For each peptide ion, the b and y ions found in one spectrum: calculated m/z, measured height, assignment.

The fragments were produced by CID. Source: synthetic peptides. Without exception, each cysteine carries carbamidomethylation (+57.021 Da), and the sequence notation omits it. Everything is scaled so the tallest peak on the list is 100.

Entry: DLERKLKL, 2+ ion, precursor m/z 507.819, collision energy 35
229.118 3 b2
260.197 7 y2
329.242 4 y5^2
358.161 1 b3
373.281 2 y3
378.224 2 b6^2
393.763 7 y6^2
442.272 100 b7^2
450.305 38 y7^2
514.262 1 b4
642.357 9 b5
657.477 5 y5
755.441 18 b6
786.520 3 y6

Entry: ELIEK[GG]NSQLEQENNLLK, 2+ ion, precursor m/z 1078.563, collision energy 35
356.218 3 b3
373.281 10 y3
485.261 17 b4
487.324 14 y4
528.770 1 b8^2
550.801 1 y9^2
585.312 2 b9^2
601.367 37 y5
614.830 2 y10^2
649.833 2 b10^2
658.346 2 y11^2
713.862 8 b11^2
715.368 1 y12^2
727.398 22 b5
730.409 48 y6
778.384 3 b12^2
835.405 4 b13^2
836.437 55 y13^2
841.441 52 b6
858.468 81 y7
892.427 42 b14^2
900.958 51 y14^2
928.473 16 b7
948.969 39 b15^2
957.500 61 y15^2
987.511 100 y8
1005.511 8 b16^2
1014.042 9 y16^2
1056.532 24 b8
1100.595 87 y9
1169.616 32 b9
1228.653 30 y10
1298.659 39 b10
1315.685 82 y11
1426.717 14 b11
1429.728 94 y12
1555.760 16 b12
1669.803 8 b13
1671.866 19 y13
1783.846 8 b14
1800.909 7 y14
1896.930 7 b15

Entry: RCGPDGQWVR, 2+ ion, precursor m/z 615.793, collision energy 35
175.119 3 y1
274.187 5 y2
317.139 4 b2
429.217 1 y7^2
460.267 15 y3
479.203 3 b8^2
528.738 16 b9^2
537.743 3 y9^2
586.240 92 b5
588.325 40 y4
643.262 2 b6
645.347 100 y5
771.320 10 b7
857.426 2 y7
914.448 6 y8
957.400 8 b8
1056.468 14 b9
1074.479 7 y9

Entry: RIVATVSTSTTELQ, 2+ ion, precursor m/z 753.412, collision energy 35
260.160 8 y2
369.261 2 b3
389.203 1 y3
440.298 3 b4
490.251 2 y4
541.346 5 b5
591.298 3 y5
623.836 36 b12^2
640.414 21 b6
678.330 3 y6
680.378 100 b13^2
727.446 4 b7
779.378 3 y7
828.494 6 b8
866.410 14 y8
915.526 4 b9
965.479 2 y9
1016.573 6 b10
1066.526 2 y10
1117.621 4 b11
1137.563 2 y11
1246.664 26 b12
1359.748 36 b13

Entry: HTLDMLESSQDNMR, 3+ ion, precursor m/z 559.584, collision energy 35
175.119 19 y1
306.159 12 y2
332.148 12 y5^2
356.178 41 b6^2
375.664 28 y6^2
419.180 75 y7^2
420.202 97 y3
464.216 53 b8^2
467.225 12 b4
483.701 28 y8^2
507.732 19 b9^2
535.229 100 y4
540.243 19 y9^2
571.761 9 b10^2
598.265 53 b5
629.274 12 b11^2
663.288 62 y5
686.296 12 b12^2
711.349 69 b6
719.819 6 y12^2
750.320 41 y6
751.816 34 b13^2
837.352 50 y7
840.392 75 b7
927.424 19 b8
966.395 12 y8
1014.456 3 b9

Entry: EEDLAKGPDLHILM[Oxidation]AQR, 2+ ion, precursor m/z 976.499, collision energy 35
374.215 4 y3
487.203 3 b4
521.250 4 y4
558.241 10 b5
605.324 3 y10^2
633.835 6 y11^2
634.334 11 y5
686.336 4 b6
697.882 23 y12^2
733.401 13 y13^2
743.357 8 b7
747.418 10 y6
789.895 46 b14^2
847.456 17 y15^2
884.477 15 y7
911.978 25 y16^2
955.437 56 b9
997.561 44 y8
1068.521 4 b10
1112.588 3 y9
1205.580 7 b11
1209.641 25 y10
1266.662 100 y11
1318.664 7 b12
1394.757 11 y12
1431.748 6 b13
1465.794 4 y13
1578.878 3 y14
1777.879 4 b16